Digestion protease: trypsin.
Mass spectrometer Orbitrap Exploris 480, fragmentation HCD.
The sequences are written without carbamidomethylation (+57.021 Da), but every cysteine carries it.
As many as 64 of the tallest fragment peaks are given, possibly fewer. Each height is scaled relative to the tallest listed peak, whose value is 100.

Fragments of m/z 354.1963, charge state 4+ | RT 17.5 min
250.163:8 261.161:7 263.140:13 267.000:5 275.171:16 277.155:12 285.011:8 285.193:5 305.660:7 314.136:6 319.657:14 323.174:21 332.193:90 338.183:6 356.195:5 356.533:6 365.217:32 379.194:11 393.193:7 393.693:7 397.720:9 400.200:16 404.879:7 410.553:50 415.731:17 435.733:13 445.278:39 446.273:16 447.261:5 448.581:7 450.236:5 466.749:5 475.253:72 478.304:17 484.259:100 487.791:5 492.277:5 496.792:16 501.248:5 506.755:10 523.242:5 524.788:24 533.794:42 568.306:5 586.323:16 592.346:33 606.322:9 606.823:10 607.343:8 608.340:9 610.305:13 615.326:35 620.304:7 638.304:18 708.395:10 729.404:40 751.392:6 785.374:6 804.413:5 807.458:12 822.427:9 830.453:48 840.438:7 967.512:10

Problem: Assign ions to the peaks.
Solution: 275.171 (y3), 332.193 (y4), 445.278 (y5), 592.346 (y6), 729.404 (y7), 830.453 (y8), 415.731 (y8++), 967.512 (y9), 484.259 (y9++), 323.174 (y9+++), 533.794 (y10++), 356.195 (y10+++), 615.326 (y11++), 410.553 (y11+++), 447.261 (b4), 822.427 (b7), 475.253 (y9-H2O++), 524.788 (y10-H2O++), 606.322 (y11-H2O++), 804.413 (b7-H2O), 261.161 (internal FL), 263.140 (internal YV), 277.155 (internal IY), 338.183 (internal VHT), 400.200 (internal YVH), 501.248 (internal YVHT), 523.242 (internal HTHF), 356.533 (y10+++ M+1), 606.823 (y11-H2O++ M+1)

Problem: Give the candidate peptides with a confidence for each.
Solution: AIYVHTHFLGGAK
Certainty: 99%

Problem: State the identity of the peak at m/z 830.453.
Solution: For m/z 830.453, the assignment is y8: the last 8 residues (THFLGGAK), charge 1+.

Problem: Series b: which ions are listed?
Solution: b4 and b7.

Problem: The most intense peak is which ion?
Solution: It is y9++ at m/z 484.259: the last 9 residues (HTHFLGGAK), charge 2+.

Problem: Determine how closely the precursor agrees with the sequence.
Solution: By calculation the m/z is 354.1964, which means an error of -0.3 ppm.